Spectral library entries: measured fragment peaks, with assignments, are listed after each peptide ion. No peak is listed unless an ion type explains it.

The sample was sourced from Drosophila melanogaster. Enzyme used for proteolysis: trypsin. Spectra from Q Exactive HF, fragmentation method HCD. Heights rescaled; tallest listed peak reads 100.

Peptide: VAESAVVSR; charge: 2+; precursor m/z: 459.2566
mz:143.12 int:100 <a2>
mz:72.08 int:74 <V immonium>
mz:171.11 int:50 <b2>
mz:618.36 int:24 <y6>
mz:747.40 int:17 <y7>
mz:102.06 int:11 <E immonium>
mz:361.22 int:10 <y3>
mz:175.12 int:10 <y1>
mz:84.05 int:9 <E-H2O immonium>
mz:531.33 int:8 <y5>
mz:300.16 int:8 <b3>
mz:201.09 int:7 <AE internal>
mz:258.15 int:7 <SAV internal>
mz:818.44 int:6 <y8>
mz:344.20 int:5 <y3-NH3>
mz:262.15 int:5 <y2>
mz:729.39 int:3 <y7-H2O>
mz:217.08 int:2 <ES internal>
mz:129.11 int:2 <R immonium>
Confidence: 0.95

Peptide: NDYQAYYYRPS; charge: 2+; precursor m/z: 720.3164
mz:136.08 int:100 <Y immonium>
mz:919.43 int:94 <y7>
mz:685.33 int:56 <y5>
mz:848.39 int:55 <y6>
mz:230.08 int:52 <b2>
mz:393.14 int:41 <b3>
mz:1047.49 int:40 <y8>
mz:1210.55 int:23 <y9>
mz:522.27 int:22 <y4>
mz:203.10 int:20 <y2>
mz:202.08 int:11 <a2>
mz:363.17 int:7 <YQA internal>
mz:359.20 int:6 <y3>
mz:101.07 int:6 <Q immonium>
Confidence: 0.99